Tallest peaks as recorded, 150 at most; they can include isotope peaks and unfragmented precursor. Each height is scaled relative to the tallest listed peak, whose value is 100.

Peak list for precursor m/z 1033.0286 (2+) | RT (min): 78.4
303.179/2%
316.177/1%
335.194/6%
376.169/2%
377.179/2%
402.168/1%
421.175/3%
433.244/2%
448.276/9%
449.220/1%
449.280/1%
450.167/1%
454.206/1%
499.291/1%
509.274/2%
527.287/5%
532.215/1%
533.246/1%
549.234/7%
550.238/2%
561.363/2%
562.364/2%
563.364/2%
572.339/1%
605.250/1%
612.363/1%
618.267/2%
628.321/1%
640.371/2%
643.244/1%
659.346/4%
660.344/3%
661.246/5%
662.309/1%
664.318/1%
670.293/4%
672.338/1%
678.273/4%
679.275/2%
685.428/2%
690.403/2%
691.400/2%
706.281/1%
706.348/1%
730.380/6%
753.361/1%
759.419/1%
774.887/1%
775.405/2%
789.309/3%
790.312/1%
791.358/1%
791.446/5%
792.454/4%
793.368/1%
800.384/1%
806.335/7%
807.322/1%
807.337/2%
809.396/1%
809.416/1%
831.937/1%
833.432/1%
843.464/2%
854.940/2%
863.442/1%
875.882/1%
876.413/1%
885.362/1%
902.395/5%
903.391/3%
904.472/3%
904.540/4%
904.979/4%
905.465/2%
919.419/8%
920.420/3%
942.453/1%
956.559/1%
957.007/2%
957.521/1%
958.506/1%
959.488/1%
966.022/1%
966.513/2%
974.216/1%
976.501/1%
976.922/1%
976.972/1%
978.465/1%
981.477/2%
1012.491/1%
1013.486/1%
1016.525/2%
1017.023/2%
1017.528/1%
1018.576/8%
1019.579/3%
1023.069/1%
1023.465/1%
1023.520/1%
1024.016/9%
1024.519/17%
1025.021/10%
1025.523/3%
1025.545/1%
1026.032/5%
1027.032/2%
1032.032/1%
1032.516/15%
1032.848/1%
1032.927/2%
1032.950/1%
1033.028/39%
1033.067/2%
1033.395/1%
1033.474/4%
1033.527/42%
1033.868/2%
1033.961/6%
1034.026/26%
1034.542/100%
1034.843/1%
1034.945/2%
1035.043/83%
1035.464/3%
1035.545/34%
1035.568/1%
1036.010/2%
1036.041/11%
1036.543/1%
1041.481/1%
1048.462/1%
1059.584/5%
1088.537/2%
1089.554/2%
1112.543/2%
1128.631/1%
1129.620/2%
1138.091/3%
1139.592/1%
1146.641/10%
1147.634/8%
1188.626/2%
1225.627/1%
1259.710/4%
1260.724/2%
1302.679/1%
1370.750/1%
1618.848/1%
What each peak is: y3+ = 335.19, b3+ = 421.18, y4+ = 448.28, y4+ isotope = 449.28, b4-NH3+ = 532.22, b4+ = 549.23, b4+ isotope = 550.24, y5+ = 561.36, b5-NH3+ = 661.25, b5+ = 678.27, b5+ isotope = 679.28, y6+ = 690.40, b6-NH3+ = 789.31, b6-NH3+ isotope = 790.31, y7+ = 791.45, y7+ isotope = 792.45, b6+ = 806.34, b6+ isotope = 807.34, b7-NH3+ = 902.40, b7-NH3+ isotope = 903.39, y15++ = 904.47, y8+ = 904.54, y15++ isotope = 904.98, b7+ = 919.42, b7+ isotope = 920.42, y9+ = 1018.58, y9+ isotope = 1019.58, precursor-H2O++ = 1024.02, precursor-NH3++ = 1024.52, precursor-NH3++ isotope = 1025.02, precursor-NH3++ 2nd isotope = 1025.52, precursor-NH3++ 3rd isotope = 1026.03, precursor++ = 1033.03, y10-H2O+ = 1128.63, y10-NH3+ = 1129.62, y10+ = 1146.64, y11+ = 1259.71, y11+ isotope = 1260.72, y12-NH3+ = 1370.75
Best hit: QEYQEQIQNLTEILSTK (confident)
Modified residues: none
Elemental formula: C89H145N23O33
Calculated mass: 2064.0375 Da
Precursor error: +2.5 ppm
Precursor neutral mass: 2064.043 Da

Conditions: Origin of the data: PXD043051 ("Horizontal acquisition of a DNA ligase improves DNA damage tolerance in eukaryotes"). Organism(s): Adineta vaga. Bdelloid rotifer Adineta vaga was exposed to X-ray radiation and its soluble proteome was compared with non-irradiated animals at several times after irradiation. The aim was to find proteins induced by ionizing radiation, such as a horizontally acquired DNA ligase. Experimental condition: material: whole animal soluble protein extract. Protein digestion was performed with trypsin. The experiment used timsTOF Pro as its mass spectrometer.